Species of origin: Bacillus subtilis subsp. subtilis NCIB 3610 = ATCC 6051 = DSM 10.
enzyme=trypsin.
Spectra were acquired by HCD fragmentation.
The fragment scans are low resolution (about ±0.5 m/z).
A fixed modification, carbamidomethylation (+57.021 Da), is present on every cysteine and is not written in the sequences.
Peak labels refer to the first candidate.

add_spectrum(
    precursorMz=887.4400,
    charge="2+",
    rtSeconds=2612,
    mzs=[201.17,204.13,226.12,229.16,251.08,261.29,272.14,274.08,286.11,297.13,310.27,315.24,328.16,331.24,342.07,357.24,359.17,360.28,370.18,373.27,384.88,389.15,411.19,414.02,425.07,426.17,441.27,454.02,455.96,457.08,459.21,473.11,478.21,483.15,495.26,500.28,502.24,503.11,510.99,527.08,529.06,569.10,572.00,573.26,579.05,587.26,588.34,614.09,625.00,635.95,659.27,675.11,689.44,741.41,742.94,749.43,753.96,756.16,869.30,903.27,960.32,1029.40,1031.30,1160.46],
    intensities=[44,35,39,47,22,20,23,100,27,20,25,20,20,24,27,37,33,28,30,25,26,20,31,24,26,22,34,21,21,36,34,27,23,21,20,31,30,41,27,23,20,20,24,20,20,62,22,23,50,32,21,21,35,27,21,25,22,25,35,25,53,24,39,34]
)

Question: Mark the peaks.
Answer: b3 at 274.08, y10 at 960.32, y5 at 503.11, y11 at 1031.30, y2 at 204.13, y12 at 1160.46, b5 at 500.28, y9 at 903.27, b6 at 614.09, y7 at 675.11

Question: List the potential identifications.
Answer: SADILNEAGPMTAGELGK - 0.99